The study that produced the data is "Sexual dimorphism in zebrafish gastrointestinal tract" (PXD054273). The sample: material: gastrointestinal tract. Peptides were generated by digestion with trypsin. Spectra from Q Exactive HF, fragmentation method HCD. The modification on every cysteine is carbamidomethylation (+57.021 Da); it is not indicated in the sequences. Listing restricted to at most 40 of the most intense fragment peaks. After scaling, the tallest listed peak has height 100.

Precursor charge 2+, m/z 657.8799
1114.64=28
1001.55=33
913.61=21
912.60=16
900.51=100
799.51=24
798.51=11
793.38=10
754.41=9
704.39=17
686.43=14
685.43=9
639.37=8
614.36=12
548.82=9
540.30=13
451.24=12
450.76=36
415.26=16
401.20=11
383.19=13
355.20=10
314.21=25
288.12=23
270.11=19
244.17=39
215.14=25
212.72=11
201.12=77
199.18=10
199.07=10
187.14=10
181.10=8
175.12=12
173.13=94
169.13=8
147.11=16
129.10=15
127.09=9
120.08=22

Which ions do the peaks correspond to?
147.11,y1 +K
704.39,y6
900.51,y8 +PV
450.76,y8++
1001.55,y9 +T
1114.64,y10 +L
614.36,y11++ +I
201.12,b2 +SI
314.21,b3 +L
415.26,b4 +T
129.10,y1-H2O
548.82,y10-H2O++
173.13,a2
187.14,internal LT-CO
215.14,internal LT
540.30,internal PVTEL
639.37,internal PVTELV

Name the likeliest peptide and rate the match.
SILTPVTELVDK
Match confidence: 0.99
Likely also present: ESALILLQTVPK/2 at m/z 656.40, with y2 244.17, b3 288.12, b4 401.20, y6 685.43, y7 798.51